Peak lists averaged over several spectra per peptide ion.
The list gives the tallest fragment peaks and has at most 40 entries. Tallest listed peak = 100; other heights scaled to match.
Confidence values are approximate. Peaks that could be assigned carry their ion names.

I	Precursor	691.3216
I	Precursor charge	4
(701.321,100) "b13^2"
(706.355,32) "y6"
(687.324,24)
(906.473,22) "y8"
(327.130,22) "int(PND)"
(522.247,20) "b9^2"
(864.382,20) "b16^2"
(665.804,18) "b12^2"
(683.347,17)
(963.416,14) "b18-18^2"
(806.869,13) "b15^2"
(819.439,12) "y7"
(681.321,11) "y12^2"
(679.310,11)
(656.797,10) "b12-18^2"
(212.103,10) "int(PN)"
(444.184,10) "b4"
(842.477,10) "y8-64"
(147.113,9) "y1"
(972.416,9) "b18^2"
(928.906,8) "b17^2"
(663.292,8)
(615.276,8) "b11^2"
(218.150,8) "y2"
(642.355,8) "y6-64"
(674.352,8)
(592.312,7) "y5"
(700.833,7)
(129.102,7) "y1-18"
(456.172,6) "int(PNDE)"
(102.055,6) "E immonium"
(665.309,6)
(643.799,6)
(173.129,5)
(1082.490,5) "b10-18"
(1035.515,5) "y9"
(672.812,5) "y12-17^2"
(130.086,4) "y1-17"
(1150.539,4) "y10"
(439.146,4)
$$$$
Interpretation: DRGDLRQSN(deam)GETAPNDESINNM(ox)LAK
Probability correct: 0.99
Could also be: -
Molecular formula: C109H180N36O46S | Calculated mass: 2761.2573 Da | Matched intensity: 82% | Bonds covered: 13 of 24 | Residues whose order the peaks leave open: D1-D4, L5-N9, G10-E11, P14-N15, N21-L23

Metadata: Organism(s): Escherichia coli. Fragmentation method: HCD.